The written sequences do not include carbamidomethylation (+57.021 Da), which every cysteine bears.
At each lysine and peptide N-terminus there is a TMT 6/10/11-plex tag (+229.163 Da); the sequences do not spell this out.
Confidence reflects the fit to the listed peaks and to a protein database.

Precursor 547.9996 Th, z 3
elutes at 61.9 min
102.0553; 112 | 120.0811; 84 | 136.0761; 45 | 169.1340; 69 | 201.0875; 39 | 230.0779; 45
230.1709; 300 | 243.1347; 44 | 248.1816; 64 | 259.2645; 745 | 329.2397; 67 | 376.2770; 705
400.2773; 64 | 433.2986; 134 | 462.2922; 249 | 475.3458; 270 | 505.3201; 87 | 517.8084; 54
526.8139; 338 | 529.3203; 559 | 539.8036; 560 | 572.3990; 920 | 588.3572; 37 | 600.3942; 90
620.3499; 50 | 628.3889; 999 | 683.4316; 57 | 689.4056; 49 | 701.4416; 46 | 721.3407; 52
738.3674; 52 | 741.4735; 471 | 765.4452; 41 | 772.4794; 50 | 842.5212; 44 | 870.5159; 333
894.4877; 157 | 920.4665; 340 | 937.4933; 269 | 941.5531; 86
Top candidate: VAEVIEAEPVK [near certain, 99%]
Modifications: only the fixed ones
Molecular formula: C69[13C]8H130N14[15N]2O22
Matched intensity: 60%
From protein: Methionine--tRNA ligase (metG, P37465)
Residues: 572-582
Species: Bacillus subtilis
Peak identities: 102.0553 [E immonium], 201.0875 [internal-AE], 230.1709 [intact tag], 243.1347 [internal-IE], 329.2397 [b(1)], 376.2770 [y(1)], 400.2773 [b(2)], 475.3458 [y(2)], 529.3203 [b(3)], 572.3990 [y(3)], 600.3942 [a(4)], 628.3889 [b(4)], 683.4316 [y(4)-H2O], 701.4416 [y(4)], 741.4735 [b(5)], 772.4794 [y(5)], 842.5212 [a(6)], 870.5159 [b(6)], 941.5531 [b(7)]

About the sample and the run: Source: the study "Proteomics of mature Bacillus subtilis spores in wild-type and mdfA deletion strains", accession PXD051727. Organism of origin: Bacillus subtilis PY79. The digestion used trypsin. Measured on Orbitrap Fusion.